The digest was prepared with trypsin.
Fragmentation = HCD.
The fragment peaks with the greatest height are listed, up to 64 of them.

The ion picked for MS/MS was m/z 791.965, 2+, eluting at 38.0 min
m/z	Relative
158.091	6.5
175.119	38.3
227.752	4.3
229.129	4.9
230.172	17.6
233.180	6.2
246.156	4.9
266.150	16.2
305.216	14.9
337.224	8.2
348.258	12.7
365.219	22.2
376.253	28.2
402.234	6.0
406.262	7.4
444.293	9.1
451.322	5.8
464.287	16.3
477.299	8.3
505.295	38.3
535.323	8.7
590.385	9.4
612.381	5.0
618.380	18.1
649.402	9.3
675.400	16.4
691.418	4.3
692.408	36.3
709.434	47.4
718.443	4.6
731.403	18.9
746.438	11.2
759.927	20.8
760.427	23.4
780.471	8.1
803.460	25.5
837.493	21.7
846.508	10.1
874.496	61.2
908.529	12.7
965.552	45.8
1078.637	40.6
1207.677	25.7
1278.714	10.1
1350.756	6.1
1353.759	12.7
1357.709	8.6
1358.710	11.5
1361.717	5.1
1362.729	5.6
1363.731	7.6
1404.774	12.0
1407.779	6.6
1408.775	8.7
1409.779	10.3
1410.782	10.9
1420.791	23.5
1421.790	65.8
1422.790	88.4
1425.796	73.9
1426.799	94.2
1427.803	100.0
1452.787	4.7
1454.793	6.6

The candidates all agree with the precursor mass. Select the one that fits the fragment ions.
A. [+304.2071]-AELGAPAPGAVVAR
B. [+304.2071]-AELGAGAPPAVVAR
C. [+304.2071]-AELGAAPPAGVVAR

B

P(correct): 0.99
Peak annotations:
y1-NH3: 158.091
y1: 175.119
y2-NH3: 229.129
y2: 246.156
internal APP: 266.150
intact tag: 305.216
a1: 348.258
internal PPAV: 365.219
b1: 376.253
y4: 444.293
internal PPAVV: 464.287
a2: 477.299
b2: 505.295
internal PPAVVA: 535.323
a3: 590.385
y6: 612.381
b3: 618.380
b4: 675.400
y7-NH3: 692.408
y7: 709.434
a5: 718.443
b5: 746.438
y8: 780.471
b6: 803.460
y9: 837.493
b7: 874.496
y10: 908.529
y11: 965.552
y12: 1078.637
y13: 1207.677